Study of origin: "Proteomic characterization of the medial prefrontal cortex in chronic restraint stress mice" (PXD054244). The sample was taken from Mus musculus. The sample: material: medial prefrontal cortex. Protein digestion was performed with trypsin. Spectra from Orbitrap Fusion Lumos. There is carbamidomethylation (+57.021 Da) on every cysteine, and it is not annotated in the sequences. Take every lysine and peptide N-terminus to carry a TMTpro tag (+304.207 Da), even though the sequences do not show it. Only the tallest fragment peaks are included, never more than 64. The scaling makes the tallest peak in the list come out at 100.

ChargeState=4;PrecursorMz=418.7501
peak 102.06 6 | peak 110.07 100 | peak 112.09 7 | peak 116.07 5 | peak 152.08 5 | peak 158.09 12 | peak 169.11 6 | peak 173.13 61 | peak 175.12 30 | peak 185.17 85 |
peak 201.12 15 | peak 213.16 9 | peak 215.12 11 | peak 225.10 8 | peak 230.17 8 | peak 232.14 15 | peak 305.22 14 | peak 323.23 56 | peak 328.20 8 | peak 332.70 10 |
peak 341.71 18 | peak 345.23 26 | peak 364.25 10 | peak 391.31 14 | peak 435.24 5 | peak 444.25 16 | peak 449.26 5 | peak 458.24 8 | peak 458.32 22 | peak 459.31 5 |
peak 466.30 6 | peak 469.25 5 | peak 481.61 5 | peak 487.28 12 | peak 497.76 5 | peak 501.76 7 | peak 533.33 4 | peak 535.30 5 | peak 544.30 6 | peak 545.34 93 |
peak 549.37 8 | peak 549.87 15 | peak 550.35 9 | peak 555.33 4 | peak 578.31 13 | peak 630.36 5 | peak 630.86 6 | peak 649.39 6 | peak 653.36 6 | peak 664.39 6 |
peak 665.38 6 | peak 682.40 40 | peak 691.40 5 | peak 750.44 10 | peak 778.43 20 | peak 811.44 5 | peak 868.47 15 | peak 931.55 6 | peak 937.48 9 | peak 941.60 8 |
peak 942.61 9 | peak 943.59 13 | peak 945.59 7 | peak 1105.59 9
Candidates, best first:
  VISLSGEHSIIGR (prob. 0.99)
Modifications: only the fixed ones
Bonds covered: 8 of 12
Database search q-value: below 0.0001
Stretches of unproven order: V1-I2, S3-S5, S9-I10
Annotated peaks: 102.06 imm E, 110.07 imm H, 112.09 imm R-NH3, 158.09 y1-NH3, 173.13 internal IS-CO, 175.12 y1, 201.12 internal IS, 215.12 y2-NH3, 225.10 internal HS, 232.14 y2, 305.22 tag ion, 328.20 y3-NH3, 332.70 y6-H2O 2+, 341.71 y6 2+, 345.23 y3, 469.25 y9-H2O 2+, 545.34 y5, 578.31 y11 2+, 682.40 y6, 811.44 y7, 868.47 y8, 937.48 y9-H2O